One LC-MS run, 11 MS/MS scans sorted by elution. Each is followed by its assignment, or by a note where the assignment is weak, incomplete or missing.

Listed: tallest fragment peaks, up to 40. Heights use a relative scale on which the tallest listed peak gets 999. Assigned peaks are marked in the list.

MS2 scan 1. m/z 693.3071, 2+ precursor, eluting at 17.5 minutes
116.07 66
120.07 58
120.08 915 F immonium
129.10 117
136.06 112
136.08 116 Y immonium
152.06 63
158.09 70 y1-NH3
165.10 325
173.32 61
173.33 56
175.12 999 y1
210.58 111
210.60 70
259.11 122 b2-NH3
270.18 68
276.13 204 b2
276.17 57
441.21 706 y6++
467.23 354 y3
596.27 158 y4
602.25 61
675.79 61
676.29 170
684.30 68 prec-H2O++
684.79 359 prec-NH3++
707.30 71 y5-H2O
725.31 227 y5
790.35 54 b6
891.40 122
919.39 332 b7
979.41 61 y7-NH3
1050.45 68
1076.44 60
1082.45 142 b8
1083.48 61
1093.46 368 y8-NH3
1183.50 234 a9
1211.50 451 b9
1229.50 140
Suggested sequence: FQNDREEYER
Certainty: very high, 99%
Lower-ranked matches: none in contention

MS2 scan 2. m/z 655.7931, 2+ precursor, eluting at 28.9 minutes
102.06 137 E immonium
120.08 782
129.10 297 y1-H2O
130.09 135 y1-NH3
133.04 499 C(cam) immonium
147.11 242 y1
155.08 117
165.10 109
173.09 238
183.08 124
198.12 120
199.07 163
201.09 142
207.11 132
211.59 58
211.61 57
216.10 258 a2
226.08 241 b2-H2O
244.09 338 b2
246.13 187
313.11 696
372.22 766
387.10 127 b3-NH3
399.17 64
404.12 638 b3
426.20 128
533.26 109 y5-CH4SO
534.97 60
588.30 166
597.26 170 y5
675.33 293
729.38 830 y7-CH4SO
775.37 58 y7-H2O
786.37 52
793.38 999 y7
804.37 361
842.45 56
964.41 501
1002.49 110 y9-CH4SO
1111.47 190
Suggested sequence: NEC[Carbamidomethyl]IPVSSM[Oxidation]EK at M+1
Certainty: very high, 99%
Lower-ranked matches: none in contention

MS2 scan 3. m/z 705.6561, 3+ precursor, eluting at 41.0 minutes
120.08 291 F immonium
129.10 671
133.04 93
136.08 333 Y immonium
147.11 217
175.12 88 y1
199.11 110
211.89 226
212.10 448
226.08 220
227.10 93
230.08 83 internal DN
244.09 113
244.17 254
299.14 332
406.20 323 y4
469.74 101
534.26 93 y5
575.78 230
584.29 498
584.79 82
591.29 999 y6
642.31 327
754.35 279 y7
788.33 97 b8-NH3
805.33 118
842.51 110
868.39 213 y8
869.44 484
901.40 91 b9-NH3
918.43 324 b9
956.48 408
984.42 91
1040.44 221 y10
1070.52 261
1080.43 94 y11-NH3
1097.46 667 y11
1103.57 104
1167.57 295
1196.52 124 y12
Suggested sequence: AKDNN[Deamidated]GGFIVGGDNYGQGSSR at M+1
Certainty: moderate, 75%
Lower-ranked matches: AKDN[Deamidated]NGGFIVGGDNYGQGSSR at M+1, very low, 15%

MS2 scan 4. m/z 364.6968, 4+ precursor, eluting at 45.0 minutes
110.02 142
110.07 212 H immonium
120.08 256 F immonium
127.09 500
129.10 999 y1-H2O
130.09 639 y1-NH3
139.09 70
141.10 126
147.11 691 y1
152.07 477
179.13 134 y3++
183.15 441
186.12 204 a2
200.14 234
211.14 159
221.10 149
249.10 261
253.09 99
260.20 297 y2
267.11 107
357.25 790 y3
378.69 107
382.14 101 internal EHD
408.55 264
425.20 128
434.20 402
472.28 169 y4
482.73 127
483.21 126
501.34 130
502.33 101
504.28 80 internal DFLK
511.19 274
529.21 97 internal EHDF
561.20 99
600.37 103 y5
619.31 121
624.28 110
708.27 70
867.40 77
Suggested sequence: NVEHDFLKDPIK at M+1
Certainty: high, 90%
Lower-ranked matches: none in contention

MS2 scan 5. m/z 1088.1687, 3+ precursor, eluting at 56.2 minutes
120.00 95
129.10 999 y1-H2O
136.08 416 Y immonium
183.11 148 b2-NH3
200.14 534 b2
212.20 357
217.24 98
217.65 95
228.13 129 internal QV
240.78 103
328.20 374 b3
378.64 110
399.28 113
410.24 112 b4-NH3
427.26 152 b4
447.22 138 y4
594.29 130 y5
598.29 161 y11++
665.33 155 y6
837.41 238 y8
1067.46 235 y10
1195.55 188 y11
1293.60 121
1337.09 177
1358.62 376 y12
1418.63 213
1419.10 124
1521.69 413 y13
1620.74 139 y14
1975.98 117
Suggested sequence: AKQVYSTDNENEYVVYYKDDATAFNGEK at M+1
Certainty: low, 55%
Lower-ranked matches: AKQVYSTDNEN[Deamidated]EYVVYYKDDATAFNGEK, very low, 20%; AKQVYSTDN[Deamidated]ENEYVVYYKDDATAFNGEK, very low, 15%
The 1 Da shift has two readings: isotope or deamidation.

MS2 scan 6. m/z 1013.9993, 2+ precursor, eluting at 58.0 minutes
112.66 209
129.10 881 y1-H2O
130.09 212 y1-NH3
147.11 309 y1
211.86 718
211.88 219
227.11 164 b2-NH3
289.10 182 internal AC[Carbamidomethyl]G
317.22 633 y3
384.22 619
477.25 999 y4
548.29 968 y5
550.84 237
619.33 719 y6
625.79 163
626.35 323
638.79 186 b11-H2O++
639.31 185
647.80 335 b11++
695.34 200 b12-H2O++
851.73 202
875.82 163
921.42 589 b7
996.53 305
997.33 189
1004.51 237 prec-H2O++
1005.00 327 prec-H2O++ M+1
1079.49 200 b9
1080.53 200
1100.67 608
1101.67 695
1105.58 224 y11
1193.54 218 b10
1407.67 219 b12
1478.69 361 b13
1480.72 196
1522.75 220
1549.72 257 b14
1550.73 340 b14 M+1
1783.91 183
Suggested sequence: SRQFC[Carbamidomethyl]IESANTLAAC[Carbamidomethyl]GIK at M+1
Certainty: very high, 99%
Lower-ranked matches: none in contention

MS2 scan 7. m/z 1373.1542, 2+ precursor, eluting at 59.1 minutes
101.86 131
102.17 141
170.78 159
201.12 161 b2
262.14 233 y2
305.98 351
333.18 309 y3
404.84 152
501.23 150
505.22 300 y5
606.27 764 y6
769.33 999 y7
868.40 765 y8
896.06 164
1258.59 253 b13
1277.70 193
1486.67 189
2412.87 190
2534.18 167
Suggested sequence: SISNSQGGGENKVYENVIVYTGDADK at M+1
Certainty: high, 85%
Lower-ranked matches: none in contention

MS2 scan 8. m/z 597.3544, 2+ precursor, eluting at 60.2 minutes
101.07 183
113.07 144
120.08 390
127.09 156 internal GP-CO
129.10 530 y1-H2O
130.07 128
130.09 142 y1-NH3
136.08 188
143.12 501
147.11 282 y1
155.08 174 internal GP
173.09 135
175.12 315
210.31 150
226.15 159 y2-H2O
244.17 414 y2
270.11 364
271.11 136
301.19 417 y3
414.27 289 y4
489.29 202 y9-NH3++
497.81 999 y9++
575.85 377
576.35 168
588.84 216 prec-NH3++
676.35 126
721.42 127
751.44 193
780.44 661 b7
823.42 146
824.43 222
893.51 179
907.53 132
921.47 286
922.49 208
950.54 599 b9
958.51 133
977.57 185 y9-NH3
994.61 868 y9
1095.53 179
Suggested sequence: [Carbamyl]-GVPVRVEIGPK
Certainty: high, 85%
Lower-ranked matches: none in contention

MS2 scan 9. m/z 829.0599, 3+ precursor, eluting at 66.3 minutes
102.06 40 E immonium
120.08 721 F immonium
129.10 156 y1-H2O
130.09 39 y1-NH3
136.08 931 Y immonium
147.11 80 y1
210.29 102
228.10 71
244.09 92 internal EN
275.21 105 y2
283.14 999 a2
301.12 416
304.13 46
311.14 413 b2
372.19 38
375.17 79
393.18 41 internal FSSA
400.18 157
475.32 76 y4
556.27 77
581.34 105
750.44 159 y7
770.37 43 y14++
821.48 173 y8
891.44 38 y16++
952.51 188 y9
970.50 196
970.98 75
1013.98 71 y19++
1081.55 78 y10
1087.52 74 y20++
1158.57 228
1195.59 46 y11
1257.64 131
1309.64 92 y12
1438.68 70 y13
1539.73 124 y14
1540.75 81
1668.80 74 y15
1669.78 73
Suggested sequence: YFFSSAIETENNEMASSTSIKK at M+1
Certainty: very high, 99%
Lower-ranked matches: none in contention

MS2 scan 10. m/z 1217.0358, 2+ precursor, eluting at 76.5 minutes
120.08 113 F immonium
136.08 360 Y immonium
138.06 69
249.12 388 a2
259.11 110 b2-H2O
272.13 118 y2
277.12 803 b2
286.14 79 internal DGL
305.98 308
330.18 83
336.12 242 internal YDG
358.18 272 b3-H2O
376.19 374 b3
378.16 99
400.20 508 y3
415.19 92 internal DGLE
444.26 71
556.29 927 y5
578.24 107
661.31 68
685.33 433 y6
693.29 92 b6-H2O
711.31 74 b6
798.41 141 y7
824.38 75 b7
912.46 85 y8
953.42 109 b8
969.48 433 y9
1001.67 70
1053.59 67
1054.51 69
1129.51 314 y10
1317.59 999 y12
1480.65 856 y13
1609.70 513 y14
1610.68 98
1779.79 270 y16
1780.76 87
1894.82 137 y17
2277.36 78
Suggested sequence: EFVYDGLEYTSC[Carbamidomethyl]GNLEGVQD[Dehydrated]R
Certainty: high, 85%
Lower-ranked matches: none in contention

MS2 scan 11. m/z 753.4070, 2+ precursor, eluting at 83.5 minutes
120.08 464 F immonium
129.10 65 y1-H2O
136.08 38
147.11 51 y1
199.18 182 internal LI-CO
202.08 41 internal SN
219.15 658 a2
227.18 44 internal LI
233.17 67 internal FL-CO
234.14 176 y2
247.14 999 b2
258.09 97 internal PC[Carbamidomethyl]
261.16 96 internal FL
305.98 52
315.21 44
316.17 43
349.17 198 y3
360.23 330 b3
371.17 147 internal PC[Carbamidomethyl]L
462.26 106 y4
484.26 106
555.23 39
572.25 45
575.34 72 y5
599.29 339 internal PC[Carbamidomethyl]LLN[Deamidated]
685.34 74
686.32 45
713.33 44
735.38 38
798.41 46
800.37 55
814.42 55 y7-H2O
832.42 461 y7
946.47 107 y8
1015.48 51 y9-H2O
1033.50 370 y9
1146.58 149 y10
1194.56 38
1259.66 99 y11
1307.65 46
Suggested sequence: VFLISNPC[Carbamidomethyl]LLN[Deamidated]SK
Certainty: very high, 99%
Lower-ranked matches: none in contention

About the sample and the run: This one is from Clostridioides difficile 630. Sample conditions: strain: 630; material: spores; extract: total spore proteins, urea 8 M. The enzyme used for digestion was trypsin. Note that the data were acquired on Q Exactive HF with HCD fragmentation.